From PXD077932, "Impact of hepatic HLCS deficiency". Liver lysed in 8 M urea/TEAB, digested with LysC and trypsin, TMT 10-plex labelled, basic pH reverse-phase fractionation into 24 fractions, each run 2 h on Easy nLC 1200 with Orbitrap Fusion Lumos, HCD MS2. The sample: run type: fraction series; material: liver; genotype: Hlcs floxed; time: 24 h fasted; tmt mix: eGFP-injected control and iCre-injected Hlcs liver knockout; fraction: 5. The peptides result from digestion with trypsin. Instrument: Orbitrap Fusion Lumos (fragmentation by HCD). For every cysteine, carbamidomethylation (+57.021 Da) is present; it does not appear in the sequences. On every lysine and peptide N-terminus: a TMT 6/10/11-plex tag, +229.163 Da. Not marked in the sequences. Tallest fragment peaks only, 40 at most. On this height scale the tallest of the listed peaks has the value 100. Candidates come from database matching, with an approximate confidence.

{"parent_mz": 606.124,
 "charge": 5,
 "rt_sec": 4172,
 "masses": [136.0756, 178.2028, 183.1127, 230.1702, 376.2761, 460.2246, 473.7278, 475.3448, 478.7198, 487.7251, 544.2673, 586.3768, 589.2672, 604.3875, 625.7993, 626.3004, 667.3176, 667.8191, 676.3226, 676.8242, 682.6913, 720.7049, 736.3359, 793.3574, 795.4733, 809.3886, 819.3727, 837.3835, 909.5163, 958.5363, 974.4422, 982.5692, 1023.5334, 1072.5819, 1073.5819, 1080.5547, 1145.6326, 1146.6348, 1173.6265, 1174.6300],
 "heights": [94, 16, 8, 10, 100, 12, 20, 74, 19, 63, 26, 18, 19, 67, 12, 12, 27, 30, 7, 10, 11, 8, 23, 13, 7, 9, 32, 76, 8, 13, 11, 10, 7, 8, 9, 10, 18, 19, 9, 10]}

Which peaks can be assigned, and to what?
y1 +K 376.2761; y2 +V 475.3448; y3 +E 604.3875; b2 +DD 460.2246; b3 +E 589.2672; b4 +F 736.3359; b5 +T 837.3835; b6 +H 974.4422; b6^2 487.7251; b7^2 +L 544.2673; b8^2 +Y 625.7993; b9^2 +T 676.3226; y3-H2O 586.3768; b5-H2O 819.3727; b6-H2O^2 478.7198; b9-H2O^2 667.3176; a5 809.3886; Imm-Y 136.0756; whole tag 230.1702; b8^2 iso1 626.3004; b9-H2O^2 iso1 667.8191; b9^2 iso1 676.8242

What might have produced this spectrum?
DDEFTHLYTLIVRPDNTYEVK
Match confidence: confident

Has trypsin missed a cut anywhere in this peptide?
None were missed.